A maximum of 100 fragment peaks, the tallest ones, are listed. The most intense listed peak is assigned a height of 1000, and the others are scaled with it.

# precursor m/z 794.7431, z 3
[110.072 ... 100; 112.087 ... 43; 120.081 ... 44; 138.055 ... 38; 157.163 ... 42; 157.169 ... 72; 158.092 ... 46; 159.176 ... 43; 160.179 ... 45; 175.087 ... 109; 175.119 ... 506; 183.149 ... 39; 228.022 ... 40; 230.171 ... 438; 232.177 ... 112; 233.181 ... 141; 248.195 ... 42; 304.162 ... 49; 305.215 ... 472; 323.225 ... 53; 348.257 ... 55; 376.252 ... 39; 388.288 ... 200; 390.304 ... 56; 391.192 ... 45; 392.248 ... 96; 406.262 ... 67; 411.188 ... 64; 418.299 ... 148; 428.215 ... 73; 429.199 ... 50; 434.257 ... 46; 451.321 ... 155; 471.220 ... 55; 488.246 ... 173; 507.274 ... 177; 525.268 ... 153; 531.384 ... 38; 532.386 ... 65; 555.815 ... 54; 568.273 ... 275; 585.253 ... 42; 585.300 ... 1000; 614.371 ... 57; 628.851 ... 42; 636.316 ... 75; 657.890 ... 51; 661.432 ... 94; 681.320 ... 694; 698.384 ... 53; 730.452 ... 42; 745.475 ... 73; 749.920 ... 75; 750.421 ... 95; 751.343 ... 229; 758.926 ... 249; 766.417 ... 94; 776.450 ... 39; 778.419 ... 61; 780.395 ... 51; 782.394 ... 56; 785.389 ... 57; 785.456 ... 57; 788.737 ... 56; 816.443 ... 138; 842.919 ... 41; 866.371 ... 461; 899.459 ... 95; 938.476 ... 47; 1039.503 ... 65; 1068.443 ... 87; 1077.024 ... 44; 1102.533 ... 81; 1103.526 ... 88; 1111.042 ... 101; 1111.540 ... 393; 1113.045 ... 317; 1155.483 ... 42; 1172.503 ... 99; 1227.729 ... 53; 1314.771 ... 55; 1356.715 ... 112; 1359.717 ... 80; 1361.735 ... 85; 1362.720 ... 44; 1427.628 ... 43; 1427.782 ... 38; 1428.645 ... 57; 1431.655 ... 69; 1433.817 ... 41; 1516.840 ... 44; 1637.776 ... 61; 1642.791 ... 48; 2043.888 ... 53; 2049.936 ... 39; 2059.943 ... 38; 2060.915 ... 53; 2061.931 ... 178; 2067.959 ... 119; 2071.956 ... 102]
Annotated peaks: y_1 +R = 175.119, y_2 +E = 304.162, y_3 +S = 391.192, y_4 +P = 488.246, y_5 +P = 585.300, y_6 +L = 698.384, y_8 +K(+304.21)P = 1227.729, y_8 2+ = 614.371, y_9 +S = 1314.771, y_9 2+ = 657.890, y_10 +W(+15.99) = 1516.840, y_10 2+ = 758.926, y_11 2+ +D = 816.443, y_13 2+ +ED = 938.476, b_1 +(+304.21)-S = 392.248, b_2 +D = 507.274, b_3 +E = 636.316, b_4 +D = 751.343, b_5 +D = 866.371, b_6 +W(+15.99) = 1068.443, b_7 +S = 1155.483, b_9 2+ +K(+304.21)P = 842.919, b_10 2+ +L = 899.459, y_1-NH3 = 158.092, y_4-NH3 = 471.220, y_5-NH3 = 568.273, y_10-H2O 2+ = 749.920, b_8-H2O 2+ = 785.389, p-H2O 3+ = 788.737, internal-PPSE = 411.188, imm. R-NH3 = 112.087, intact tag = 305.215, y_10-H2O 2+ isotope = 750.421
Best candidate: (+304.21)-SDEDDW(+15.99)SK(+304.21)PLPPSER 90%
Formula: C91[13C]14H162N22[15N]4O36
Precursor mass error: +3.3 ppm
Bond coverage: 13 of 14
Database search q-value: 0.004
Source protein: ATP-dependent RNA helicase DDX3X (DDX3X, O00571)
Position in protein: 131-145
Precursor neutral mass: 2381.207 Da

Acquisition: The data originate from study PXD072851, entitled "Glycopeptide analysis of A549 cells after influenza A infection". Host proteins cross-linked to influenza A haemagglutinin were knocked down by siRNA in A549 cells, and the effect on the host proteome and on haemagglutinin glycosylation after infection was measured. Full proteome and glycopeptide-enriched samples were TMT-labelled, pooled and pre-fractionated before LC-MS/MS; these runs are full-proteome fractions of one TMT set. Recorded for this sample: organism: Homo sapiens; influenza A virus; strain: A549; material: cells; fraction: F13. The proteins were cleaved with trypsin. The spectra were recorded with HCD fragmentation.